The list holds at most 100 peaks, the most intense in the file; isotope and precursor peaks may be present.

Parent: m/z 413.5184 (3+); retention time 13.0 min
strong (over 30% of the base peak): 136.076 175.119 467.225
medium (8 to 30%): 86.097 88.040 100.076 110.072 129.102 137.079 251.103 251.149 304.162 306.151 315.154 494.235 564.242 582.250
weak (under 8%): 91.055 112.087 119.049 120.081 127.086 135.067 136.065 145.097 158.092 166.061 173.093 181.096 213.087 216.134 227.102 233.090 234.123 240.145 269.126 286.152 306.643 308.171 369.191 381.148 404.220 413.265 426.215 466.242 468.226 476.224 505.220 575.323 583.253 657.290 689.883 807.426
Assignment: LHGEGYDYER
Assignment confidence: 99%
Elemental formula: C54H75N15O19
Matched intensity: 69%
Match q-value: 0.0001
Protein match: Alkaline phosphatase (CCNA_02545, A0A0H3CCE1)
Measured neutral mass: 1237.533 Da
Order not shown by the fragments: L1-H2, E4-G5
Peak annotations: 86.10 immonium L/I | 88.04 immonium D | 110.07 immonium H | 112.09 immonium R-NH3 | 136.08 immonium Y | 137.08 immonium Y M+1 | 158.09 y1-NH3 | 175.12 y1 | 251.15 b2 | 286.15 y2-H2O | 304.16 y2 | 308.17 b3 | 381.15 HGEG internal | 466.24 a5 | 467.23 y3 | 468.23 y3 M+1 | 476.22 b5-H2O | 494.24 b5 | 564.24 y4-H2O | 582.25 y4 | 583.25 y4 M+1

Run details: Taxon: Caulobacter vibrioides. Experimental condition: strain: NA1000 derivative; material: cells; extract: anti-FLAG co-immunoprecipitation after formaldehyde crosslinking. Proteins were cut into peptides with trypsin. Data were collected with HCD fragmentation on Q Exactive Plus.